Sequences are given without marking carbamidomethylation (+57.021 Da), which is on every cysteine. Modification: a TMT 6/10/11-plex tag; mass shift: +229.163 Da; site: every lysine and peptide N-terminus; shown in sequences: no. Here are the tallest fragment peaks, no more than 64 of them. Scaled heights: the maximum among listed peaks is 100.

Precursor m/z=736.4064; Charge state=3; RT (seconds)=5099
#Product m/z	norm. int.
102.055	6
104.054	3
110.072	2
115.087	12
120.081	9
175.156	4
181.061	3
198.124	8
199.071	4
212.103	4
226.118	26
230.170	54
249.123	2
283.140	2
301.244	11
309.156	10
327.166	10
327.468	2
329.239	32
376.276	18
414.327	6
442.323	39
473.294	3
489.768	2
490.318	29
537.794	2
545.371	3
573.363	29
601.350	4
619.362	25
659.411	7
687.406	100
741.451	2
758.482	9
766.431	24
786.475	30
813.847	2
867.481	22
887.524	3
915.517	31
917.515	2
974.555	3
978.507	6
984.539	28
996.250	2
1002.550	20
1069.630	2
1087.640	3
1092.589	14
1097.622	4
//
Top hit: VIMNVESLPQTFENK
Estimated confidence: firm, 99%
Could also be: none close
Modifications: only the fixed ones; Calculated mass: 2206.2073 Da; Bonds covered: 13 of 14; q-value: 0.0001; Source protein: glutathione transferase (gstt1a, E7EZ94); Protein positions: 213-227; Stretches of unproven order: P9-Q10
Ions assigned: immonium E at 102.055, immonium M at 104.054, immonium F at 120.081, int PQ-CO at 198.124, int PQ at 226.118, tag ion at 230.170, int TF at 249.123, a1 at 301.244, int PQT-H2O at 309.156, int PQT at 327.166, b1 at 329.239, y1 at 376.276, a2 at 414.327, b2 at 442.323, y2-NH3 at 473.294, y2 at 490.318, y7-H2O++ at 537.794, a3 at 545.371, b3 at 573.363, y3-H2O at 601.350, y3 at 619.362, a4 at 659.411, b4 at 687.406, a5 at 758.482, y4 at 766.431, b5 at 786.475, y5 at 867.481, a6 at 887.524, b6 at 915.517, a7 at 974.555, y6-NH3 at 978.507, b7-H2O at 984.539, b7 at 1002.550, y7 at 1092.589, b8-H2O at 1097.622

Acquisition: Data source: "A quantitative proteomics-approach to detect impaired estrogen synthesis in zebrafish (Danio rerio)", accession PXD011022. This one is from Danio rerio. Conditions of this sample: material: liver; time: 21 days exposure. The digest was prepared with trypsin. Data acquired on Q Exactive.